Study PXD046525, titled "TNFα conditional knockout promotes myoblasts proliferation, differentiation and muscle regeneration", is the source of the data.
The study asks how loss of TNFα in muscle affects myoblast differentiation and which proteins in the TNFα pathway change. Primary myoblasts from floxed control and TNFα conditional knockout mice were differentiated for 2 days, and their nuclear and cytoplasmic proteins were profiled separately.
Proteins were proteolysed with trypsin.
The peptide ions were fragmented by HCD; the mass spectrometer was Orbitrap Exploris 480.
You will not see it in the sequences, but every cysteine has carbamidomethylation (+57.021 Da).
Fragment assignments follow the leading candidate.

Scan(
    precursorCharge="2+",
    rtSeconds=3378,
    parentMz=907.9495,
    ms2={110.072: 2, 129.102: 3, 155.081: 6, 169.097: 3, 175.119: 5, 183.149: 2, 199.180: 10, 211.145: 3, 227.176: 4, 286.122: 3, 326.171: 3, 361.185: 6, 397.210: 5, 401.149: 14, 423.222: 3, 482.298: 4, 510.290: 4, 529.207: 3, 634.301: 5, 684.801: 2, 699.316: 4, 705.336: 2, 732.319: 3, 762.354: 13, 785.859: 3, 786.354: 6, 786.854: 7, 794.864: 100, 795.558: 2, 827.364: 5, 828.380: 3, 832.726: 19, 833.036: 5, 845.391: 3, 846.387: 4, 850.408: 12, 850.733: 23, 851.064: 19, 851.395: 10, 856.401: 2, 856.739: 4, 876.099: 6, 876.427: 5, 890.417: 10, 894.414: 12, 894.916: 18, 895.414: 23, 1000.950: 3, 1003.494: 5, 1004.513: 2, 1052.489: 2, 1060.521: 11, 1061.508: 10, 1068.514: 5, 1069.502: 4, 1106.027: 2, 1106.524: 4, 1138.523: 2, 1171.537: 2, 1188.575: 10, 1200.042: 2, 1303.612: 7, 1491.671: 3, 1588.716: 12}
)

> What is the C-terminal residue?
Arginine (R)

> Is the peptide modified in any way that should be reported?
No, none to report.

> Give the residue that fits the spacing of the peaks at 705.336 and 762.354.
Delta = 57.018; match: glycine (G) (residue mass 57.021).

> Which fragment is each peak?
155.081 [PG internal], 175.119 [y1], 183.149 [IP-CO internal], 199.180 [a2], 211.145 [IP internal], 227.176 [b2], 286.122 [PGM internal], 361.185 [y3], 401.149 [PGMD internal], 529.207 [PGMDQ internal], 634.301 [y5], 705.336 [y6], 762.354 [y7], 785.859 [y15-H2O++], 786.354 [y15-NH3++], 786.854 [y15-NH3++ isotope], 794.864 [y15++], 851.395 [y16++], 890.417 [y8], 1003.494 [y9], 1060.521 [y10], 1171.537 [y11-NH3], 1188.575 [y11], 1303.612 [y12], 1491.671 [y14], 1588.716 [y15]

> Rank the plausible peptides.
IIPGMDQGLQGACIGER - 99%

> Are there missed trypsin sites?
Missed cleavages: none.

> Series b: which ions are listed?
b2.